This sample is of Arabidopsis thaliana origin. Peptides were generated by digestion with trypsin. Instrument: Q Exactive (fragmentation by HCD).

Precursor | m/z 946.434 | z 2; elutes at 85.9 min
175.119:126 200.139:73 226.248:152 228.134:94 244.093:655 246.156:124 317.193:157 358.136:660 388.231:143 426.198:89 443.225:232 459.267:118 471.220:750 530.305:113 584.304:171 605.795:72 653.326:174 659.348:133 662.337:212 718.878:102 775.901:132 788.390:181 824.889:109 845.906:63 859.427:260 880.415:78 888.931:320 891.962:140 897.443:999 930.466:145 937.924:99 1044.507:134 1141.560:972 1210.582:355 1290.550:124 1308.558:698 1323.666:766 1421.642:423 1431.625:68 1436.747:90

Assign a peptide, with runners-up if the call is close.
* NENIIS(+79.97)PNAAEEAAAAAR [very high]

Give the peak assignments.
175.119 = y1, 246.156 = y2, 317.193 = y3, 388.231 = y4, 459.267 = y5, 530.305 = y6, 659.348 = y7, 788.390 = y8, 859.427 = y9, 930.466 = y10, 1044.507 = y11, 1141.560 = y12, 1308.558 = y13, 1421.642 = y14, 824.889 = y16++, 244.093 = b2, 358.136 = b3, 471.220 = b4, 584.304 = b5, 1210.582 = y13-H3PO4, 1290.550 = y13-H2O, 605.795 = y13-H3PO4++, 1323.666 = y14-H3PO4, 662.337 = y14-H3PO4++, 1436.747 = y15-H3PO4, 718.878 = y15-H3PO4++, 775.901 = y16-H3PO4++, 653.326 = b6-H3PO4, 443.225 = a4, 897.443 = precursor-H3PO4++, 937.924 = precursor-NH3++, 200.139 = int(NI-CO), 228.134 = int(NI)